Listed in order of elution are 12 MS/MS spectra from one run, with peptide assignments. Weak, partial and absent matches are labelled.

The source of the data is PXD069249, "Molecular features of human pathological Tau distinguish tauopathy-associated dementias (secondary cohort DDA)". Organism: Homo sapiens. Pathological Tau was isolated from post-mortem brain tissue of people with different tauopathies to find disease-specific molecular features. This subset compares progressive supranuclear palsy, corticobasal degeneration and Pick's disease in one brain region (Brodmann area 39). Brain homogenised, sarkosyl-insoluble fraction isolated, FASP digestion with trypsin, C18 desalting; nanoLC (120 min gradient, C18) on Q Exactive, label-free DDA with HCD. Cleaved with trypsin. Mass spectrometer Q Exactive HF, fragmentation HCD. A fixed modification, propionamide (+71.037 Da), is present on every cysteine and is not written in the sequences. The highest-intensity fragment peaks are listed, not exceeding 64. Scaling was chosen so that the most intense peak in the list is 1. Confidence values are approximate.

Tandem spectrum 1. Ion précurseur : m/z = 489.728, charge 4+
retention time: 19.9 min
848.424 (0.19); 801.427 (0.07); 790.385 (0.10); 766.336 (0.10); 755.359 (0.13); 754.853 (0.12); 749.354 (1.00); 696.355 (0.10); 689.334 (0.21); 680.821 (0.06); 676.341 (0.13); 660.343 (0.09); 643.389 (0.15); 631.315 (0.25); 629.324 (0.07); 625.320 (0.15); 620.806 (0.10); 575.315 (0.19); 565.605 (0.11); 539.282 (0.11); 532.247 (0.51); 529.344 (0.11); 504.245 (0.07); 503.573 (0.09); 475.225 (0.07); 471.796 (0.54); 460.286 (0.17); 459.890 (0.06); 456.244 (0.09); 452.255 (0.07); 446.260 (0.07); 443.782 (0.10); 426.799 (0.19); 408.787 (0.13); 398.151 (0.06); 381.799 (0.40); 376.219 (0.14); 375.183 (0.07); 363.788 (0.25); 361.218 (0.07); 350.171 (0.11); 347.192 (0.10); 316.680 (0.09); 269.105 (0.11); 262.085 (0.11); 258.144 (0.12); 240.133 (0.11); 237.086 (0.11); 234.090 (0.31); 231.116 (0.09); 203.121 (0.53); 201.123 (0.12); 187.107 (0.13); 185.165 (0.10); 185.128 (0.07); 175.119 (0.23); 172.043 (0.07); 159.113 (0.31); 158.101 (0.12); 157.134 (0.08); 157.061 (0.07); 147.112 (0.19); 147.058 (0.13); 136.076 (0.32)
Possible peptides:
  SCSVMHEALHNHYTQK | 99%
Molecular formula: C82H126N26O26S2 | Monoisotopic mass: 1954.8778 Da | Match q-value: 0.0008 | Observed mass: 1954.883 Da
Matched peaks:
immonium Y	136.076
a2	234.090
y11^2	689.334
y1	147.112
y3	376.219
y5	676.341
y12^2 13C	755.359
y12^2	754.853
y2-NH3	258.144
y4	539.282
y14^3	565.605
b2	262.085
y6	790.385
y10^2	620.806
y12^3	503.573
y11-NH3^2	680.821
int(MHE)	398.151
y11^3	459.890

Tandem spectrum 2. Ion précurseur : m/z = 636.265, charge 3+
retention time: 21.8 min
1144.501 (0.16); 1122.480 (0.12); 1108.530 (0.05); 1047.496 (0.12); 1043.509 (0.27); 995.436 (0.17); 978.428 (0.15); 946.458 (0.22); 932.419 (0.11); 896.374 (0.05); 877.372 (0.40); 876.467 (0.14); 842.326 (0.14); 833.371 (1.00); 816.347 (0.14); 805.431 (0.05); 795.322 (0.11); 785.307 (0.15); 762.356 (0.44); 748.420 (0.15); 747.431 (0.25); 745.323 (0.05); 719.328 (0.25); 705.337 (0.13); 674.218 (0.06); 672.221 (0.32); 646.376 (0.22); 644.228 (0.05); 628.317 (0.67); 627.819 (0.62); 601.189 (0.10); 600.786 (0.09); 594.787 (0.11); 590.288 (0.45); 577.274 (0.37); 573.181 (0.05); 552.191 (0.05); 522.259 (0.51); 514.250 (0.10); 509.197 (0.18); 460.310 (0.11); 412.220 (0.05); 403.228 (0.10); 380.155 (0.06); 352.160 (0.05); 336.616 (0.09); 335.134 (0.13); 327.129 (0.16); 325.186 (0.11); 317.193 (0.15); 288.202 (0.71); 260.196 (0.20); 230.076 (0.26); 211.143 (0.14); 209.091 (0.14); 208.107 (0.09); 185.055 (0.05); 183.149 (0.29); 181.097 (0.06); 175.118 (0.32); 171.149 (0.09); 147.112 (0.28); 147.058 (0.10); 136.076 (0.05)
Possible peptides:
  CDCHALGSTN[+0.9840]GQCDIR | 99%
Molecular formula: C73H119N25O29S3 | Monoisotopic mass: 1905.7768 Da | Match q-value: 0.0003 | Observed mass: 1905.773 Da
Matched peaks:
y2	288.202
y6	762.356
y4	577.274
y1	175.118
b5	672.221
b6	785.307
y8	978.428
b7	842.326
y5	705.337
y10	1122.480
a1	147.058
y3	403.228
b4	601.189
b5^2	336.616
y6-NH3	745.323
a5	644.228

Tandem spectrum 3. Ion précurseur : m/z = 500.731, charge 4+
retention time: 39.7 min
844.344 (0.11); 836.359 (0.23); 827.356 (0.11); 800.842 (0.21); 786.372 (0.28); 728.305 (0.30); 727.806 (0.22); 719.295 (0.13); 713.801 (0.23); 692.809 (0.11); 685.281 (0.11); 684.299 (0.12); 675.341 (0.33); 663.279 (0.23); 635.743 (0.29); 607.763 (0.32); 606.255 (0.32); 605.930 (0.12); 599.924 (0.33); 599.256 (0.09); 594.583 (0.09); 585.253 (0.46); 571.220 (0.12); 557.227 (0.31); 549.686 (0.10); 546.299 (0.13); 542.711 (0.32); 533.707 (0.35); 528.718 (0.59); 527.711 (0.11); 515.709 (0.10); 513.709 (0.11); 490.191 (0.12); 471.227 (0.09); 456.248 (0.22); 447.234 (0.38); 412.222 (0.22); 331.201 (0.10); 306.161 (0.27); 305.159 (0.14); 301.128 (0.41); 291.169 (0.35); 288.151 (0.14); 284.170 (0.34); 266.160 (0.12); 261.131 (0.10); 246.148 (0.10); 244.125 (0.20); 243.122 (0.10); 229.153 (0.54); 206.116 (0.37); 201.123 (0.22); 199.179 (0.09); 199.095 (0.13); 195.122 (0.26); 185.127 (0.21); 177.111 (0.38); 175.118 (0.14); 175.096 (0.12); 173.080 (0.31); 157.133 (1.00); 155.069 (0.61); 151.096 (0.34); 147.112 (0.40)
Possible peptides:
  AIGSASEGAQSSLQEVYHK, carrying a calcium ion in place of two protons (+37.947 Da) at an undetermined site | 40%
Observed mass: 1998.895 Da
Matched peaks:
a2	157.133
y1	147.112
y3	447.234
y2	284.170
y5	675.341
y6-NH3	786.372
y7^3	306.161
y15^2	836.359
y14^2	800.842
b2	185.127
int(SSL)	288.151
y4	546.299
y2-H2O	266.160
y17^3	605.930
y15-H2O^2	827.356

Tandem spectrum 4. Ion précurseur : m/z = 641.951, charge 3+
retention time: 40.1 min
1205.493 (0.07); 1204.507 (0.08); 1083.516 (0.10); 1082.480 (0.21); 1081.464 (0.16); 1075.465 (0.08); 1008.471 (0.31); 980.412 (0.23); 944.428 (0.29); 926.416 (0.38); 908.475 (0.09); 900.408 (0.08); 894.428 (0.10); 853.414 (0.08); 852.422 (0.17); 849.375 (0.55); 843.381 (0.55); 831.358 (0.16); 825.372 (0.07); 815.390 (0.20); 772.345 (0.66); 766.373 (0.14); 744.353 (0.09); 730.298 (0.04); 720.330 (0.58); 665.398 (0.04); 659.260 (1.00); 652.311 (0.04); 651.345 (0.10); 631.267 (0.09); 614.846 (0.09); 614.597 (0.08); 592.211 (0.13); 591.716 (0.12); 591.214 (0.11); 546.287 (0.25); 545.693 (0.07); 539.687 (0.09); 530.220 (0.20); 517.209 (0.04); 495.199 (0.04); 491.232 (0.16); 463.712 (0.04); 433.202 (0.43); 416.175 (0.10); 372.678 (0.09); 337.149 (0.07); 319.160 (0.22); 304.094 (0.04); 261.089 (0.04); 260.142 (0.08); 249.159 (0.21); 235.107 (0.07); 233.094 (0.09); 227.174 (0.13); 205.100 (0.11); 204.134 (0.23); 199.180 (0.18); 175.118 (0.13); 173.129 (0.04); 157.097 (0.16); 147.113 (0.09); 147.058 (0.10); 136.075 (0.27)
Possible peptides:
  EREDEIATMECINN[+0.9840]GK | 99%
Molecular formula: C76H126N22O32S2 | Monoisotopic mass: 1922.8350 Da | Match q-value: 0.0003 | Observed mass: 1922.831 Da
Matched peaks:
b5	659.260
b6	772.345
y6	720.330
b7	843.381
y7	849.375
y4	433.202
b8-H2O	926.416
b8	944.428
y5	546.287
y8	980.412
y2	204.134
y3	319.160
b4	530.220
a7	815.390
y7-H2O	831.358
y9	1081.464
int(TM-CO)	205.100
y4-NH3	416.175
int(TM)	233.094
y1	147.113
a5	631.267
a6	744.353
b9	1075.465
b10	1204.507
b7-H2O	825.372
int(EC)	304.094
b8-H2O^2	463.712
int(ME)	261.089
int(CINN[+0.9840])	517.209

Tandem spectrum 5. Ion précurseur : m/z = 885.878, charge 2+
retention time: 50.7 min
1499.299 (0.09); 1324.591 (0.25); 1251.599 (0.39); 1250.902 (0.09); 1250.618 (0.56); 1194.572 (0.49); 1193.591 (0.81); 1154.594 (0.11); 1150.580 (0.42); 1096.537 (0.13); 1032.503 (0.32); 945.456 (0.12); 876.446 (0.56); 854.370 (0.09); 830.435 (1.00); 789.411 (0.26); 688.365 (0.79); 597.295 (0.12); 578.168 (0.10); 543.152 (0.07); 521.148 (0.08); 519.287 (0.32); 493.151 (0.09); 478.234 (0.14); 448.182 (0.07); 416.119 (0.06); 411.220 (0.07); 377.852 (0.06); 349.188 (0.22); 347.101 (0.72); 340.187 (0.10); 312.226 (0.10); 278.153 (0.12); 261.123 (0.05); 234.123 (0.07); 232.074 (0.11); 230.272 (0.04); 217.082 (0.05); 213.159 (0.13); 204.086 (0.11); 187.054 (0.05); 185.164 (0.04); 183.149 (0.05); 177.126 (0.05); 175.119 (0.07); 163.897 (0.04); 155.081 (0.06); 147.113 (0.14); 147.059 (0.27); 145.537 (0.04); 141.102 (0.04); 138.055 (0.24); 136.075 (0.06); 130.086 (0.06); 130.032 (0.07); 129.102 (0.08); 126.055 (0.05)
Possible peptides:
  CGN[+0.9840]CGPGYSTPLEAMK | 99%
Molecular formula: C73H115N19O26S3 | Monoisotopic mass: 1769.7423 Da | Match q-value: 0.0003 | Observed mass: 1769.741 Da
Matched peaks:
y11	1193.591
y6	688.365
b3	347.101
y12	1250.618
y8	876.446
a1	147.059
y7	789.411
y3	349.188
y1	147.113
y4	478.234
y10	1096.537
y11^2	597.295
y2	278.153
b2	232.074
b5	578.168
int(PLE)	340.187
a4	493.151
y1-H2O	129.102
b4	521.148
int(PLEA)	411.220
immonium Y	136.075
int(GP)	155.081
y1-NH3	130.086
y2-NH3	261.123

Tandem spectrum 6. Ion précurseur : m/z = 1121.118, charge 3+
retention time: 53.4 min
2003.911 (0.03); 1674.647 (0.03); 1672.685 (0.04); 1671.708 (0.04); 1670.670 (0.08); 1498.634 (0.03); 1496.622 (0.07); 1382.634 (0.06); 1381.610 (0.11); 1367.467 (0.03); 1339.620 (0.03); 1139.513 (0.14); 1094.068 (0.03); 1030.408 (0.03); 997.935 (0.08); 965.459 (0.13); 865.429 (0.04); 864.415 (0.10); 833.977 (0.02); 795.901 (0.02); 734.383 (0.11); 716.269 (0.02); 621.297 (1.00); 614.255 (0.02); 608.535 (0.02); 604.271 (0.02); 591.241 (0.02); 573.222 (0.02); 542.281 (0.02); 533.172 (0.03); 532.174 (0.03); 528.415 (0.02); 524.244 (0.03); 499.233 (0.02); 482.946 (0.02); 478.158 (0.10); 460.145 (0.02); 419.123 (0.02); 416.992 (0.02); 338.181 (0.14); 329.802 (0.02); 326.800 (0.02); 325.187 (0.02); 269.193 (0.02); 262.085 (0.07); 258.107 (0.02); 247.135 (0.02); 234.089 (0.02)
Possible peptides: no peptide assigned
Observed mass: 3360.332 Da

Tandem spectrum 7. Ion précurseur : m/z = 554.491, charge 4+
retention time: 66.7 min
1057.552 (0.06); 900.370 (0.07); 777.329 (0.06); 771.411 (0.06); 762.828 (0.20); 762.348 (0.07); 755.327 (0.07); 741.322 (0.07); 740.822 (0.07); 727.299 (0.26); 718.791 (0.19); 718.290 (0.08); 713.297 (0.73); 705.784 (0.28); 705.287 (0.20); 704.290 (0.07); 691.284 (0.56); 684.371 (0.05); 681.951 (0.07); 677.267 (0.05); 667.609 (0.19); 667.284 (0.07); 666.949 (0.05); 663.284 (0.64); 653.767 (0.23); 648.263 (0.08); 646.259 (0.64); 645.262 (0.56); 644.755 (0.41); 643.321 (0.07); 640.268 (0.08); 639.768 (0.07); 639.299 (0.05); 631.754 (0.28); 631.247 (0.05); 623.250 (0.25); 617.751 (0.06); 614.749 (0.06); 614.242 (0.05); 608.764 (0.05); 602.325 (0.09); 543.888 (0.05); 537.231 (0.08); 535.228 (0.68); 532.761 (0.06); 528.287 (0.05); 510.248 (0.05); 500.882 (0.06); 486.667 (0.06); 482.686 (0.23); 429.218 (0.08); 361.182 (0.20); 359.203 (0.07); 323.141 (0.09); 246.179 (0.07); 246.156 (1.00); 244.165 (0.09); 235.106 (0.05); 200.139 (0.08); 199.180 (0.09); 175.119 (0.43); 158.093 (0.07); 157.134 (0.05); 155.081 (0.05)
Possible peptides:
  GPQLFHMDPSGTFVQCDAR with a potassium ion in place of a proton (+37.956 Da); the site is not settled | 90%
Observed mass: 2213.935 Da
Matched peaks:
y2	246.156
y4	535.228
y5	663.284
y5-NH3	646.259
b12-H2O^2 13C	645.262
y1	175.119
b12-H2O^2	644.755
b13^2	727.299
b12^2	653.767
b8^2	482.686
y3	361.182
b13-NH3^2	718.791
y5-H2O^2	323.141
b13-H2O^2	718.290
y6	762.348
y1-NH3	158.093
b2	155.081

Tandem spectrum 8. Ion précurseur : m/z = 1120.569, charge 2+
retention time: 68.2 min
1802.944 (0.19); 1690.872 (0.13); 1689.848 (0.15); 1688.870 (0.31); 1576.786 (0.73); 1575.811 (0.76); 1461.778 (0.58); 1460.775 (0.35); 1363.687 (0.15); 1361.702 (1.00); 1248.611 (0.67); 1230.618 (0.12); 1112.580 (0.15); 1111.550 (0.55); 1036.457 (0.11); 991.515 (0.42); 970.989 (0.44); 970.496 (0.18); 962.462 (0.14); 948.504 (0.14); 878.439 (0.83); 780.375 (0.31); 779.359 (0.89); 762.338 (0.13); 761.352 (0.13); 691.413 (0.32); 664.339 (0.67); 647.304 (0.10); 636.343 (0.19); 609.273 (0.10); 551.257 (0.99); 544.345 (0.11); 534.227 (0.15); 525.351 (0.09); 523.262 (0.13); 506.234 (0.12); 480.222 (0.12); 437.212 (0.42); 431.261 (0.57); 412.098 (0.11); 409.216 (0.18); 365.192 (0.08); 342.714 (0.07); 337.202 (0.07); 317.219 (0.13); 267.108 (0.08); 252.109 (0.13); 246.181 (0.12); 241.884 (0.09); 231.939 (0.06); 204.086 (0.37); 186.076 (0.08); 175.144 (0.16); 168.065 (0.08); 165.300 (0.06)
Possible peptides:
  WHLGVGPEGAFLPPHQGFHR at M+1 | 35%
  GLAYLRDAWGILMDM[+15.9949]RWR at M+1 | 20%
More than one sequence is compatible with the scan.
Observed mass: 2239.123 Da (M+1 peak)
Matched peaks (top candidate):
b13	1361.702
y7	878.439
precursor-NH3^2	1111.550
y17	1802.944
y12	1363.687

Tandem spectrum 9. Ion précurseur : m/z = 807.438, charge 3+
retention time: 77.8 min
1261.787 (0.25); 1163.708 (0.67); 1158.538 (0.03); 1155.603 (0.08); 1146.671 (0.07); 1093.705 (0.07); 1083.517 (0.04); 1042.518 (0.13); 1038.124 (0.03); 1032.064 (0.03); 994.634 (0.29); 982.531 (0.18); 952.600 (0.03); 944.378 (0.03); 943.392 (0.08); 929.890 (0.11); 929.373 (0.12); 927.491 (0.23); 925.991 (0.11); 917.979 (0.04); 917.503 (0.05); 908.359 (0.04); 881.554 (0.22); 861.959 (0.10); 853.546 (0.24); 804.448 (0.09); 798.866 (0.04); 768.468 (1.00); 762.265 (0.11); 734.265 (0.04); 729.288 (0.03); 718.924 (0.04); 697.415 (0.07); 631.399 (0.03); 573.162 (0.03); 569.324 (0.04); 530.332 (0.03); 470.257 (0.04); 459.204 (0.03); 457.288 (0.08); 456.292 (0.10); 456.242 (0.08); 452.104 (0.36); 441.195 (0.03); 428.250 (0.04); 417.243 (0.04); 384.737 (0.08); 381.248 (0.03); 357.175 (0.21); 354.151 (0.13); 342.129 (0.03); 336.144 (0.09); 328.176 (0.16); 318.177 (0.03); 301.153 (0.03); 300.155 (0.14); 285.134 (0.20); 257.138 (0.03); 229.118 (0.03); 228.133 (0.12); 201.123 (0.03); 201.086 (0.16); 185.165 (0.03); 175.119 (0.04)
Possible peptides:
  GVAEVLQDGDCPAVLIPSKPLAR at M+1 | 99%
Molecular formula: C106H179N29O33S | Monoisotopic mass: 2418.2941 Da | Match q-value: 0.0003 | Observed mass: 2419.292 Da (M+1 peak)
Matched peaks:
y7	768.468
y9	994.634
y12	1261.787
y8	881.554
b4	357.175
y18^2	982.531
int(AE)	201.086
int(VAE)	300.155
b3	228.133
y17^2	925.991
y16^2	861.959
y4	456.292
y15^2	804.448
y7^2	384.737
b5	456.242
y10	1093.705
a5	428.250
y1	175.119
int(EVLQ)	470.257
b6	569.324
int(PAVL)	381.248
int(EV-CO)	201.123
y19^2	1032.064
y12^2	631.399
int(EV)	229.118

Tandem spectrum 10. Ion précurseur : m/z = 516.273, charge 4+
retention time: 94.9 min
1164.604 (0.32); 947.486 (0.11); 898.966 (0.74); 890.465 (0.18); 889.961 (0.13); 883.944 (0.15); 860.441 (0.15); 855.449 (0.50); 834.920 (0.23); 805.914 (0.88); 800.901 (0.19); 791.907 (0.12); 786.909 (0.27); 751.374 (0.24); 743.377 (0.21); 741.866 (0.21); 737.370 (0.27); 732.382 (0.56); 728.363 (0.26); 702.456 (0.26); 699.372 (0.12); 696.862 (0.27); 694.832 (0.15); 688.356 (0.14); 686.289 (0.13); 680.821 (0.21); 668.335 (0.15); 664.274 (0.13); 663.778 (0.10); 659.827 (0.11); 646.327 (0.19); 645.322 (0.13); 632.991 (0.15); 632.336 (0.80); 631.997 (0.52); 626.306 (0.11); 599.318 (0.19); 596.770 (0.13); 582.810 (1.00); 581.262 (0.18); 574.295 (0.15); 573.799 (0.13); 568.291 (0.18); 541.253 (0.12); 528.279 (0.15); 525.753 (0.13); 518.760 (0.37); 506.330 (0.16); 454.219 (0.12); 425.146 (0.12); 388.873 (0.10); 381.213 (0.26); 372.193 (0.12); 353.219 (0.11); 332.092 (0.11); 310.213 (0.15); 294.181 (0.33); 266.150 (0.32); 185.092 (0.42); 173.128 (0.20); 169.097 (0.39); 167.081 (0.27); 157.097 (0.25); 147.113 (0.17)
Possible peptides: unknown
Observed mass: 2061.063 Da

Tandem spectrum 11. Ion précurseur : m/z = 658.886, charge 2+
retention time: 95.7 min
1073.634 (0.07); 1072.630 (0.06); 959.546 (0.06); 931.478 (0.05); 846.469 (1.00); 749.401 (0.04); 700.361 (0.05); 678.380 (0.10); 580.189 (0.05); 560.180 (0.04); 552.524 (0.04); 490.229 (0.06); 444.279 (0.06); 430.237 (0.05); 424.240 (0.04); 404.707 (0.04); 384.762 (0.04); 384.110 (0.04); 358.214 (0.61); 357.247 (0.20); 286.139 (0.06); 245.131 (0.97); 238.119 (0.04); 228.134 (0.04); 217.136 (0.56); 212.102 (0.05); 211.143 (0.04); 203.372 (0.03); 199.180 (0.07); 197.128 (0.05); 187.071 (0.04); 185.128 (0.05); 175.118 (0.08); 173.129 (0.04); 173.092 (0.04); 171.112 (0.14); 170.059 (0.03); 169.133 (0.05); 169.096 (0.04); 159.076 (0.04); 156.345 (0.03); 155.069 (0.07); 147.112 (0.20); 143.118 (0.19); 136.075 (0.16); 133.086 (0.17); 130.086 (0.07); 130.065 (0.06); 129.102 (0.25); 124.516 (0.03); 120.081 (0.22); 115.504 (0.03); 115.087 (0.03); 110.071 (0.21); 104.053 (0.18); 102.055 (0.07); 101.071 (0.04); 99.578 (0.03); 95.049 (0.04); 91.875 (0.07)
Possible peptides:
  MLLIPASFSPLK | 99%
Molecular formula: C63H105N13O15S | Monoisotopic mass: 1315.7574 Da | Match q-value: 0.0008 | Observed mass: 1315.757 Da
Matched peaks:
y8	846.469
b2	245.131
b3	358.214
a2	217.136
y1-H2O	129.102
immonium F	120.081
y1	147.112
y3	357.247
immonium M	104.053
y6	678.380
y10 13C	1073.634
y1-NH3	130.086
int(PASFS)	490.229
y9	959.546
y10	1072.630
y4	444.279
int(PA)	169.096
int(IP)	211.143
int(AS)	159.076

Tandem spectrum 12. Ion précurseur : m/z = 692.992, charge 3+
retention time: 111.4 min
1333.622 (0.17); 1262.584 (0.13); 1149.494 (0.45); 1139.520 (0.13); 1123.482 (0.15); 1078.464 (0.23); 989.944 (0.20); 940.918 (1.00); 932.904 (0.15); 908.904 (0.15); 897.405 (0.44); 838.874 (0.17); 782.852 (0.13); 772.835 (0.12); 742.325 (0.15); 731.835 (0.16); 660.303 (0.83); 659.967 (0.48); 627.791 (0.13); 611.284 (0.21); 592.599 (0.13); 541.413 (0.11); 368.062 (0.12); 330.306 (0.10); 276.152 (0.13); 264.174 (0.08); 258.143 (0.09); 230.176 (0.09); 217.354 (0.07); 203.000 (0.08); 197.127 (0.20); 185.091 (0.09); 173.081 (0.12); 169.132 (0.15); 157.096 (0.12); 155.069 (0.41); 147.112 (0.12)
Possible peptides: unassigned
Observed mass: 2075.954 Da